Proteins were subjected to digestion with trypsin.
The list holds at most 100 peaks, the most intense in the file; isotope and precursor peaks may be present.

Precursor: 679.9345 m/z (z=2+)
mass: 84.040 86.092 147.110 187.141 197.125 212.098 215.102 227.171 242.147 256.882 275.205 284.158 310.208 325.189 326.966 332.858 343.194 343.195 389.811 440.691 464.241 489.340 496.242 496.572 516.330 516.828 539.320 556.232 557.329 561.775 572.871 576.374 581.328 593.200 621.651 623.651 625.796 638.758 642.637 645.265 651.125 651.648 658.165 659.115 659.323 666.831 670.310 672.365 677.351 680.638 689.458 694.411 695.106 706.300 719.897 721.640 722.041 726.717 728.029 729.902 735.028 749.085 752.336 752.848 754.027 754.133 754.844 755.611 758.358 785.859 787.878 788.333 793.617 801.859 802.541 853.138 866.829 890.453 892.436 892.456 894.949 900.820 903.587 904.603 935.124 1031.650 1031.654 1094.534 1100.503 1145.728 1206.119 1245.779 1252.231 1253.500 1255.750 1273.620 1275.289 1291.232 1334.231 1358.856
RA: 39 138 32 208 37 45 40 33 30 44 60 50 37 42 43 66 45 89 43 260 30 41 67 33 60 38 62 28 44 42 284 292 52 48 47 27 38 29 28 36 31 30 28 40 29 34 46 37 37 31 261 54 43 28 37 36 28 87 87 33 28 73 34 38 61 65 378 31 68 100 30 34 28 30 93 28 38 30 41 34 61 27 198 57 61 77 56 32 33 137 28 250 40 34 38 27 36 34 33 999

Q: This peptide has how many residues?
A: Its length is 12 residues.

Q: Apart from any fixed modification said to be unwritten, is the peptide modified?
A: No, nothing to report.

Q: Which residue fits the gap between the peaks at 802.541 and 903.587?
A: Gap: 101.046 | Match: threonine (T) | Residue mass: 101.048

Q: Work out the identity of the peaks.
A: prec 1358.856 | y5 576.374 | y10^2+ 572.871 | y6 689.458 | y11 1245.779 | a2 187.141 | y8 903.587 | y7 802.541 | int. TIQ 343.195 | y9 1031.650 | b5-H2O 539.320 | y2 275.205 | y9^2+ 516.330 | b5 557.329 | int. TIQ-H2O 325.189 | y4 489.340 | y9^2+ isotope 516.828 | b2-H2O 197.125 | b3-H2O 310.208 | y1 147.110

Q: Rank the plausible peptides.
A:
1. LTIQTIISTLKK, 0.99